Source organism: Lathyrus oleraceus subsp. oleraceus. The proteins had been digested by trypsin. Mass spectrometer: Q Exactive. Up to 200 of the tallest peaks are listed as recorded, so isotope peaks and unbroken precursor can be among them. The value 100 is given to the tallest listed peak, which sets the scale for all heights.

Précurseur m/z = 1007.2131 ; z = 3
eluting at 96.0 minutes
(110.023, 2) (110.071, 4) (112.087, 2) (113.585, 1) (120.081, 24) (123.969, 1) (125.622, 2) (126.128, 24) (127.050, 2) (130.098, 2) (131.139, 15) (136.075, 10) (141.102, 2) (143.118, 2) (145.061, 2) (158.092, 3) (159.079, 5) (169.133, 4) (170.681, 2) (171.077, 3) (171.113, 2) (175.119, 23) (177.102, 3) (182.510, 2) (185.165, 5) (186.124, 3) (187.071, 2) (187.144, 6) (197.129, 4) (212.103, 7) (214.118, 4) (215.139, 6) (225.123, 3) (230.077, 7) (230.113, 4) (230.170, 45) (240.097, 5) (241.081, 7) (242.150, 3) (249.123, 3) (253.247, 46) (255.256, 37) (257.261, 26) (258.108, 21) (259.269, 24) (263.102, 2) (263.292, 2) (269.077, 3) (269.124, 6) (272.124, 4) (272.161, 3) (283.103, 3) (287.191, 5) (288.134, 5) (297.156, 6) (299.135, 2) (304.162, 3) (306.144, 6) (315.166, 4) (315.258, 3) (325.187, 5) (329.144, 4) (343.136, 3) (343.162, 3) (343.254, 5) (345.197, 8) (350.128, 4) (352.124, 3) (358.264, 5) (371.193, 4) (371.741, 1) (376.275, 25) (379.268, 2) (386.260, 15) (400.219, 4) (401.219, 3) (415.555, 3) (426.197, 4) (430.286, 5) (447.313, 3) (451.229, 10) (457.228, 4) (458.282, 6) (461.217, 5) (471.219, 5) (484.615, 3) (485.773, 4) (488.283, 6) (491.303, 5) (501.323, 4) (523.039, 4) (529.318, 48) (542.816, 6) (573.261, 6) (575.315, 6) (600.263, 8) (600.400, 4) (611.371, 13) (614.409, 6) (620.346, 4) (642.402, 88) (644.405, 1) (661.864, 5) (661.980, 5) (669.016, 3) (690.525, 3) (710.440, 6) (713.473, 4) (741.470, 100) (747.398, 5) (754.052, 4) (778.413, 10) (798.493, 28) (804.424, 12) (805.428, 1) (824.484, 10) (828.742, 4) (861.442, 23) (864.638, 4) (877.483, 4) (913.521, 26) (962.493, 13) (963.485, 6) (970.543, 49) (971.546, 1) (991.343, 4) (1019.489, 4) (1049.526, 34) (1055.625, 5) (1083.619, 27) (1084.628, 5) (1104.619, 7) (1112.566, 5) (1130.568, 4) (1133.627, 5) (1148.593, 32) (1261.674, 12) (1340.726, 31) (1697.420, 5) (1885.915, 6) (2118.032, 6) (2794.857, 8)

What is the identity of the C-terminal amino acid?
R, arginine.

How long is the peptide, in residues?
The peptide is 28 residues long.

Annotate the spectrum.
175.119 y1; 304.162 y2; 488.283 y4; 575.315 y5; 747.398 y7; 804.424 y8; 861.442 y9; 962.493 y10; 1049.526 y11; 1148.593 y12; 1261.674 y13; 345.197 b1; 458.282 b2; 529.318 b3; 642.402 b4; 741.470 b5; 798.493 b6; 913.521 b7; 970.543 b8; 1083.619 b9; 1340.726 b11; 158.092 y1-NH3; 400.219 y3-NH3; 315.166 y6-NH3++; 430.286 a2; 501.323 a3; 614.409 a4; 713.473 a5; 1055.625 a9; 143.118 int(GL-CO); 171.113 int(GL); 187.144 int(TI-CO); 197.129 int(TI-H2O); 212.103 int(GTA-H2O); 215.139 int(TI); 230.077 int(GN(+0.98)G); 230.113 int(GTA); 240.097 int(QE-H2O); 242.150 int(LQ); 249.123 int(FT); 258.108 int(QE); 272.124 int(VGN(+0.98)); 272.161 int(SAL); 288.134 int(GFT-H2O); 306.144 int(GFT); 329.144 int(VGN(+0.98)G); 343.162 int(GN(+0.98)GL); 371.193 int(LQE); 112.087 imm(R-NH3); 120.081 imm(F); 230.170 tag ion; 126.128 reporter; 131.139 reporter; 805.428 y8 M+1; 971.546 b8 M+1; 1084.628 b9 M+1

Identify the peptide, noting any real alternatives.
(+229.16)-DLALVGN(+0.98)GLQELGFTIVSTGGTASALER
Probability correct: 0.99

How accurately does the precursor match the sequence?
A theoretical m/z of 1007.2098 puts the error at +3.3 ppm.